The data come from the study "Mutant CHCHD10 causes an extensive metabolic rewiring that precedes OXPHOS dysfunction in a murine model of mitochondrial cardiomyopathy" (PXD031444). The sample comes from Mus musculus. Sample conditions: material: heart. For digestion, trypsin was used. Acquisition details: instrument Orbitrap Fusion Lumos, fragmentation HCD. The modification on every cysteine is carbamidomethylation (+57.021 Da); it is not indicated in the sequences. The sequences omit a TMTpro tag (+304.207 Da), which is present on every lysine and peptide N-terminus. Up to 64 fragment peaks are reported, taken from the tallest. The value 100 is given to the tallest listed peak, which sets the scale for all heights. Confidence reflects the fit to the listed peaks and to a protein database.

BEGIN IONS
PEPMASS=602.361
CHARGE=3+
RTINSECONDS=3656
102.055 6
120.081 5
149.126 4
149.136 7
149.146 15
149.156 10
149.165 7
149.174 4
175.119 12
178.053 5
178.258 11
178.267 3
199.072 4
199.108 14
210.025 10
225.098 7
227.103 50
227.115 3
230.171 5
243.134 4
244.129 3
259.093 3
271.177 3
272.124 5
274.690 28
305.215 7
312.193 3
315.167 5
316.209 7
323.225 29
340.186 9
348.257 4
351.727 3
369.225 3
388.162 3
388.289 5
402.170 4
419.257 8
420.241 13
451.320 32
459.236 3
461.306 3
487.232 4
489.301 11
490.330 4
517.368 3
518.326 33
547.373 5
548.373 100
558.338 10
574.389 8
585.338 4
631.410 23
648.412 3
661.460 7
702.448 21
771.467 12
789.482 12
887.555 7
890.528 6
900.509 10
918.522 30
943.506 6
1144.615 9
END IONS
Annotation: 102.06 imm. E; 199.11 int. EP-CO; 227.10 int. EP; 243.13 int. EI; 274.69 y2++; 305.22 intact tag; 340.19 int. PEI; 419.26 b1; 451.32 y1; 490.33 a2; 518.33 b2; 548.37 y2; 631.41 b3; 661.46 y3; 702.45 b4; 771.47 b5-H2O; 789.48 b5; 887.56 y5; 890.53 a6; 900.51 b6-H2O; 918.52 b6; 1144.62 b8
Assignment: NVLASEPEIPK, 99%
Mods: only the fixed ones
Molecular formula: C69[13C]14H139N15[15N]4O24
Calculated monoisotopic mass: 1804.0591 Da
Share of listed intensity explained: 62%
Bond coverage: 9 of 10
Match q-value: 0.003
From protein: Adenylate kinase 2, mitochondrial (Ak2, Q9WTP6)
Position in protein: 4-14
Taxon: Mus musculus
Observed mass: 1804.061 Da